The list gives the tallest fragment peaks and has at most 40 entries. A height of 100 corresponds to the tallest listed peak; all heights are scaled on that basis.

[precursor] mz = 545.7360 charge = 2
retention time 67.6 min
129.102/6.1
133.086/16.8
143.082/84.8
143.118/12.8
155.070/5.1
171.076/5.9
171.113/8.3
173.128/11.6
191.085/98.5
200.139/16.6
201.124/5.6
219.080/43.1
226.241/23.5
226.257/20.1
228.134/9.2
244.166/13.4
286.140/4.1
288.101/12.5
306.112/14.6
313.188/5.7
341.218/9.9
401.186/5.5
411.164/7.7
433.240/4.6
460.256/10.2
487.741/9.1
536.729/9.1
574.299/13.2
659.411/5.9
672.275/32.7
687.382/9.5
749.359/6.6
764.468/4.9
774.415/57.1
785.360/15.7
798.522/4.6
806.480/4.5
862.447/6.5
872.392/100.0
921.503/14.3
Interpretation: SMSINFS[Phospho]PK [confident, 99%]
Modified residues: phosphorylation on S7
Elemental formula: C44H72N11O17PS
Calculated monoisotopic mass: 1089.4566 Da
Order taken from the database: S1-M2, N5-F6, P8-K9
Fragment annotation: y1-H2O = 129.102; internal SI-CO = 173.128; a2 = 191.085; internal IN-CO = 200.139; internal SI = 201.124; b2 = 219.080; internal IN = 228.134; y2 = 244.166; b3-H2O = 288.101; b3 = 306.112; y3-H3PO4 = 313.188; b4-H2O = 401.186; y3 = 411.164; y4-H3PO4 = 460.256; parent-H2O^2 = 536.729; y5-H3PO4 = 574.299; y5 = 672.275; y6-H3PO4 = 687.382; y7-H3PO4 = 774.415; y6 = 785.360; y7 = 872.392

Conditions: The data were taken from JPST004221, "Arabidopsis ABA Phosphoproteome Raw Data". Source organism: Arabidopsis thaliana. Phosphopeptides enriched by HAMMOC (hydroxy acid-modified metal oxide chromatography); label-free quantification by data-dependent acquisition on a Q Exactive. Recorded for this sample: strain: Col-0; genotype: wild type; material: root; treatment: abscisic acid (ABA); dose: 50 µM; time: 0 min; extract: phosphopeptide enrichment (HAMMOC). The digestion used trypsin. MS2 spectra: HCD, acquired on Q Exactive.